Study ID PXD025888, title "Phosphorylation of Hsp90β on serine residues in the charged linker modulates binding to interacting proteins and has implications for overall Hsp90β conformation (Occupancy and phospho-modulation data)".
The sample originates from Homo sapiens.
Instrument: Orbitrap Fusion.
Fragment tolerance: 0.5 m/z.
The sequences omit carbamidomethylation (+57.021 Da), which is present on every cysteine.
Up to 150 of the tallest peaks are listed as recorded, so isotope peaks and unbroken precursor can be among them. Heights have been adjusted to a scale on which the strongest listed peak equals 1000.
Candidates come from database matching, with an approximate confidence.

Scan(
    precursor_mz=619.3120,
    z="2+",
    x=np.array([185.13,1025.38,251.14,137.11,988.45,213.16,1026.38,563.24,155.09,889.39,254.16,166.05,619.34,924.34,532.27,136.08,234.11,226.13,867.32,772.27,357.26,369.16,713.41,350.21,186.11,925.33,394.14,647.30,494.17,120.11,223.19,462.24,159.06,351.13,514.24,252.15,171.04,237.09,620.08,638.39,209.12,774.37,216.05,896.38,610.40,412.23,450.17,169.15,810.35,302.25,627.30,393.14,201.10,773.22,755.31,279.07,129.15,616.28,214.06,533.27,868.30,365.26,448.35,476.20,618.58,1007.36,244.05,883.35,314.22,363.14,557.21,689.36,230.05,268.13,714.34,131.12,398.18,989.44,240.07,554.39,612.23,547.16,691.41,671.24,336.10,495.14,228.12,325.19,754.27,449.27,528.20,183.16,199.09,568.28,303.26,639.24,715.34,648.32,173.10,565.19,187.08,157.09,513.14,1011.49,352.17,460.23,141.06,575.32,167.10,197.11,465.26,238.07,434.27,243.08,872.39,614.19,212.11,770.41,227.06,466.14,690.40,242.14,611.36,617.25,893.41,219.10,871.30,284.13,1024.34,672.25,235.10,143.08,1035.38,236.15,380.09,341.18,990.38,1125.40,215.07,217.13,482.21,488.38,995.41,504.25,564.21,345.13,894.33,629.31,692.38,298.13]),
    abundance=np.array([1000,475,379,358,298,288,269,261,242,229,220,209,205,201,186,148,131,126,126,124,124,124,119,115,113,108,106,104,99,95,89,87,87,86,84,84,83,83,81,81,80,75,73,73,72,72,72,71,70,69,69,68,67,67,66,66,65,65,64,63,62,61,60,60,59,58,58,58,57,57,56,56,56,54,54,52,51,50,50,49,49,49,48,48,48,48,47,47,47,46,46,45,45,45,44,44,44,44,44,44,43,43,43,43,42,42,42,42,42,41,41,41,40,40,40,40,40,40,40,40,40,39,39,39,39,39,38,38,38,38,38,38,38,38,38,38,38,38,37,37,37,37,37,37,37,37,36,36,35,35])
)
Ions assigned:
- y1 +K[Label:13C(6)15N(2)], 155.09
- y2 +V, 254.16
- y3 +D, 369.16
- y4 +Y, 532.27
- y5 +D, 647.30
- y6 +Y, 810.35
- y7 +G, 867.32
- y8 +G, 924.34
- y9 +T, 1025.38
- b2 +LV, 213.16
- b3 +T, 314.22
- y1-H2O, 137.11
- y2-NH3, 237.09
- y4-H2O, 514.24
- a2, 185.13
- a6 or y10++, 563.24
- imm(Y), 136.08
- y4 iso1, 533.27
- y5 iso1, 648.32
- y7 iso1, 868.30
- y8 iso1, 925.33
- y9 iso1, 1026.38
Candidate peptides:
  LVTGGYDYDVK[Label:13C(6)15N(2)] [0.99]
Mods: a heavy SILAC label on K11; Chemical formula: C50[13C]6H84N10[15N]2O19; Error: -1.9 ppm; Measured neutral mass: 1236.609 Da; Order taken from the database: L1-V2